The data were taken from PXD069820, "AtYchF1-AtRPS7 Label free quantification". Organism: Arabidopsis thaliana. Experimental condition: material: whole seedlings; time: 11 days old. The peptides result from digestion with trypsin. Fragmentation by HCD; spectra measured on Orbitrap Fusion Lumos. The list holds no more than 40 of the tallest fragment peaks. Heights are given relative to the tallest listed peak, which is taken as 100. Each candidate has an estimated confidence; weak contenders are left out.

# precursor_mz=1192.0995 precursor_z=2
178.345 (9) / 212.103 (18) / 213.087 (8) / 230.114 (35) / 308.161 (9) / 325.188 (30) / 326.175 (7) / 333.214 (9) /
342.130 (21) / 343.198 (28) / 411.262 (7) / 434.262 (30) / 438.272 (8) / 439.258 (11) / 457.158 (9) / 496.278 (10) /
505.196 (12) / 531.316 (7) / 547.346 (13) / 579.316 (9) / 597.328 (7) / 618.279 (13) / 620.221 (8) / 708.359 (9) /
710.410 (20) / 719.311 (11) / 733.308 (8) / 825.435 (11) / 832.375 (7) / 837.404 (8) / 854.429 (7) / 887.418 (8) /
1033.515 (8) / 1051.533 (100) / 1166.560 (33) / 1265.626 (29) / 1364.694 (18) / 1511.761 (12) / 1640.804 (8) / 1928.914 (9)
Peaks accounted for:
333.21	y3 +SVK
434.26	y4 +T
547.35	y5 +I
710.41	y6 +Y
825.44	y7 +D
1051.53	y9 +PE
1166.56	y10 +D
1265.63	y11 +V
1364.69	y12 +V
1511.76	y13 +F
1640.80	y14 +E
230.11	b2 +QT
343.20	b3 +L
1033.52	y9-H2O
212.10	b2-H2O
213.09	b2-NH3
325.19	b3-H2O
326.18	b3-NH3
438.27	b4-H2O
439.26	b4-NH3
496.28	b5-NH3
597.33	b6-NH3
854.43	b8-H2O
342.13	internal DPE
457.16	internal DPED
505.20	internal PEDY
618.28	internal PEDYI
Sequence: QTLLGTEEFVVDPEDYITSVK [99%]
Formula: C107H167N23O38; Theoretical neutral mass: 2382.1842 Da; Error: +0.1 ppm; Explained intensity: 82%; Precursor neutral mass: 2382.184 Da; Residues the ladder does not order: Q1-T2, L4-E7, P13-E14, S19-K21